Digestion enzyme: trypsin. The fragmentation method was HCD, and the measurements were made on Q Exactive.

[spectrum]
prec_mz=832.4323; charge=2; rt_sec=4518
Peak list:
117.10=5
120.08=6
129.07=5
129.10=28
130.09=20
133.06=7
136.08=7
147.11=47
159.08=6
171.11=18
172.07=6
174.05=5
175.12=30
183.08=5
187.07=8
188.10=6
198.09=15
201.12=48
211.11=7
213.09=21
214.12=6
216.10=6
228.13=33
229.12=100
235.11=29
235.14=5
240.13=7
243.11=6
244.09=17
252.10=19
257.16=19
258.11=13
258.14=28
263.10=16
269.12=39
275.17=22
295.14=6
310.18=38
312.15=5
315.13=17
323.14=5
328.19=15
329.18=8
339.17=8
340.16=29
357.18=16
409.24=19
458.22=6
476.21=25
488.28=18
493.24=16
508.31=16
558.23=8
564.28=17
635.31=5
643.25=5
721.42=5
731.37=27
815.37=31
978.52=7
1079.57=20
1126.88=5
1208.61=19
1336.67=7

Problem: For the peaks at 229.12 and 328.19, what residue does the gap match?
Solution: The gap is 99.07, which matches valine (V), residue mass 99.07.

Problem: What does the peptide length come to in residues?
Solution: Number of residues: 14.

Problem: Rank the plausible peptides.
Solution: VEVQETEQNVVVYK, confident

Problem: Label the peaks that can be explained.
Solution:
129.10: y1-H2O
130.09: y1-NH3
136.08: imm(Y)
147.11: y1
201.12: a2
211.11: b2-H2O
229.12: b2
310.18: y2
328.19: b3
339.17: internal EVQ-H2O
357.18: internal EVQ
409.24: y3
458.22: internal VQET
508.31: y4
721.42: y6
978.52: y8
1079.57: y9
1208.61: y10
1336.67: y11

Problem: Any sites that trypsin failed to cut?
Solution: No site was missed.

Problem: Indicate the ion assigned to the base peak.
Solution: What appears at m/z 229.12 is b2, namely the first 2 residues (VE), charge 1+.